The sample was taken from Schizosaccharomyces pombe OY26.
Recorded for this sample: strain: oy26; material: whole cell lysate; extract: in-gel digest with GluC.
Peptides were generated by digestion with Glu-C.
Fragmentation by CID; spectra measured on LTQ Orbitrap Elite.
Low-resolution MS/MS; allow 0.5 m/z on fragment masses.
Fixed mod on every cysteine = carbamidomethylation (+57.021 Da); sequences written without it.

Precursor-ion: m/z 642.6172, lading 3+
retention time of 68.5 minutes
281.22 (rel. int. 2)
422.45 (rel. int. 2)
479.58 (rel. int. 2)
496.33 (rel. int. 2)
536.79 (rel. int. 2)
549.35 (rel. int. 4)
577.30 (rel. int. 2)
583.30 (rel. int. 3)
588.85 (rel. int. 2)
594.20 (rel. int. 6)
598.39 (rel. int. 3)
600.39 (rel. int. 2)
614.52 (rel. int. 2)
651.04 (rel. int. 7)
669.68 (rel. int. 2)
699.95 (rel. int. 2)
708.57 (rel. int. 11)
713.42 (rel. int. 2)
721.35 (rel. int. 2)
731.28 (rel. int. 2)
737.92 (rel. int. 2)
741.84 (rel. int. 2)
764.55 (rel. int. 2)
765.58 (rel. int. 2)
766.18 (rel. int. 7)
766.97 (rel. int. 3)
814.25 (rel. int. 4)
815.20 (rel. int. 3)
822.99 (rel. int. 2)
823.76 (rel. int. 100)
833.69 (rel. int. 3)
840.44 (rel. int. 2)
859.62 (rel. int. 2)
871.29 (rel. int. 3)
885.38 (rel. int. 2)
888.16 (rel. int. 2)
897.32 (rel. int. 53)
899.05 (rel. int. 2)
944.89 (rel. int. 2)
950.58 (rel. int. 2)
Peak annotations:
| m/z | ion |
|---|---|
| 422.45 | b8++ |
| 536.79 | b10++ |
| 594.20 | b11++ |
| 651.04 | b12++ |
| 708.57 | b13++ |
| 766.18 | b14++ |
| 823.76 | b15++ |
| 897.32 | b16++ |
Rank 1: LGKRDSSVNDDLDDDFD
Confidence: very strong, 99%
Modifications: none
Formula: C78H120N22O35
Calculated mass: 1924.8286 Da
Error: +0.6 ppm
Matched intensity: 73%
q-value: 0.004
From protein: Phosducin-like protein C2A9.09 (SPBC2A9.09, Q9Y7L1)
Species: Schizosaccharomyces pombe